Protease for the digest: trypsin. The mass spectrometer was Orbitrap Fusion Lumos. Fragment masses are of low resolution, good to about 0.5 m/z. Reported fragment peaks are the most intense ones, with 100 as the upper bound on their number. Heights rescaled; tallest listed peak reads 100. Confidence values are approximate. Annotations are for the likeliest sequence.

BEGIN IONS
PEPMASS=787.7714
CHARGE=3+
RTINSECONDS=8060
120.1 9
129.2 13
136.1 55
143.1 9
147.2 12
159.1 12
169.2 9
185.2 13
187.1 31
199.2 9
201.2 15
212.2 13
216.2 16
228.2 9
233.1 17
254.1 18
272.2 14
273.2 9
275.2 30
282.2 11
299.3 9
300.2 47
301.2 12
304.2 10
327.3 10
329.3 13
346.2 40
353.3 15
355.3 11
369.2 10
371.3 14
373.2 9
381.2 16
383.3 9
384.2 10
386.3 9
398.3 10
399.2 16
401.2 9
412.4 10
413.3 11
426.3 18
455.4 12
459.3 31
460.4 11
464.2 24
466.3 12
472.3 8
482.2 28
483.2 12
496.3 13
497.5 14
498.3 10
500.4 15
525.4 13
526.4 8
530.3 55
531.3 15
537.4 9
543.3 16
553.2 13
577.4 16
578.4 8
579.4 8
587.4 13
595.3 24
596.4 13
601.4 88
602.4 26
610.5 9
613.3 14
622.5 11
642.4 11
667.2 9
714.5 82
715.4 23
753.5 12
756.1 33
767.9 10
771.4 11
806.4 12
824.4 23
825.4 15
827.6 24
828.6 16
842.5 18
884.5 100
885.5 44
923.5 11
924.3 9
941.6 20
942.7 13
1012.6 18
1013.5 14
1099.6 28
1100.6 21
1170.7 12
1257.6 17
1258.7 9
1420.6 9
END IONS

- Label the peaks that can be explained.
  147.2 [y1 +K] | 275.2 [y3 +GA] | 346.2 [y4 +A] | 459.3 [y5 +L] | 530.3 [y6 +A] | 601.4 [y7 +A] | 714.5 [y8 +L] | 827.6 [y9 +L] | 884.5 [y10 +G] | 1012.6 [y11 +Q] | 1099.6 [y12 +S] | 1170.7 [y13 +A] | 1257.6 [y14 +S] | 187.1 [b2 +EG] | 300.2 [b3 +I] | 399.2 [b4 +V] | 613.3 [b6 +TL] | 771.4 [b8 +GT] | 842.5 [b9 +A] | 941.6 [b10 +V] | 767.9 [b16^2+] | 381.2 [b4-18] | 482.2 [b5-18] | 595.3 [b6-18] | 753.5 [b8-18] | 923.5 [b10-18] | 159.1 [a2] | 272.2 [a3] | 371.3 [a4] | 642.4 [a7] | 824.4 [b17^2+ or b9-18] | 136.1 [immonium Y] | 460.4 [y5 isotope] | 483.2 [b5-18 isotope] | 531.3 [y6 isotope] | 602.4 [y7 isotope] | 715.4 [y8 isotope] | 828.6 [y9 isotope] | 885.5 [y10 isotope] | 942.7 [b10 isotope] | 1013.5 [y11 isotope] | 1100.6 [y12 isotope] | 1258.7 [y14 isotope]

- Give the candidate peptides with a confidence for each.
  EGIVTLGTAVYSASQGLLAALAGAK (prob. 0.99)

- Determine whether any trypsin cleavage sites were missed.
  None were missed.

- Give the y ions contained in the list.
  y1, y3, y4, y5, y6, y7, y8, y9, y10, y11, y12, y13 and y14.

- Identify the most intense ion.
  mz=884.5; ion=y10; description=the last 10 residues (GLLAALAGAK), charge 1+